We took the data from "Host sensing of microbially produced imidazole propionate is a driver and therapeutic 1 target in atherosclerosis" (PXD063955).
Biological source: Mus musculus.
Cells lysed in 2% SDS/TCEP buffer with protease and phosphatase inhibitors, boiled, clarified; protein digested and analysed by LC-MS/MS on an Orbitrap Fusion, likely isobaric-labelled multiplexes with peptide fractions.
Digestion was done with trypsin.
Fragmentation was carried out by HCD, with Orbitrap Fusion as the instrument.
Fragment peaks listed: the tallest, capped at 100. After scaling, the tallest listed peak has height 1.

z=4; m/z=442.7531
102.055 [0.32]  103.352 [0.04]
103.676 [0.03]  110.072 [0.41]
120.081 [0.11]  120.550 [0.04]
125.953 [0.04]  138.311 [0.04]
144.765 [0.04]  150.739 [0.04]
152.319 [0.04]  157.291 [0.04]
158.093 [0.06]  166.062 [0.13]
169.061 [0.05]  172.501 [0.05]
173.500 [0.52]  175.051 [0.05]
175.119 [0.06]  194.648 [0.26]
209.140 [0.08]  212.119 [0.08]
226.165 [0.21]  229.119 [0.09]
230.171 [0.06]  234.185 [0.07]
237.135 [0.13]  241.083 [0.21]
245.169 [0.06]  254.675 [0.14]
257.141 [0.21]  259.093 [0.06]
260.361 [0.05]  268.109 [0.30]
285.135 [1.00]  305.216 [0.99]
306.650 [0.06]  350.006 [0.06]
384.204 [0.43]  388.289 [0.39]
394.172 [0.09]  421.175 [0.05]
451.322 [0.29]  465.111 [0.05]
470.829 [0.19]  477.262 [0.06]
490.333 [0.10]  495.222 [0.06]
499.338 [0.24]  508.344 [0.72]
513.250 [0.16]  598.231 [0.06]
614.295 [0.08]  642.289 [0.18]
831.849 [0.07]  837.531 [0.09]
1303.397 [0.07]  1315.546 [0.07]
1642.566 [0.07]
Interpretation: FHVEEEGK[+304.2071]GK[+304.2071] 0.99
Modified residues: a TMTpro tag on K8 and a TMTpro tag on K10; Formula: C67[13C]14H128N16[15N]4O23; Calculated monoisotopic mass: 1766.9812 Da; Matched intensity: 66%; Cleavages seen: 8 of 9; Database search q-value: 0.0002; Order not shown by the fragments: F1-H2
Ion assignments: b2 285.14, intact tag 305.22, y2 508.34, b3 384.20, immonium H 110.07, immonium E 102.06, y1 451.32, y4(2+) 499.34, internal EE-H2O 241.08, a2 257.14, y1(2+) 226.17, y3(2+) 470.83, b5 642.29, b4 513.25, y2(2+) 254.68, internal HV 237.14, immonium F 120.08, y2-H2O 490.33, internal VE 229.12, internal HV-CO 209.14, a5 614.30, internal EE 259.09, internal HVEE 495.22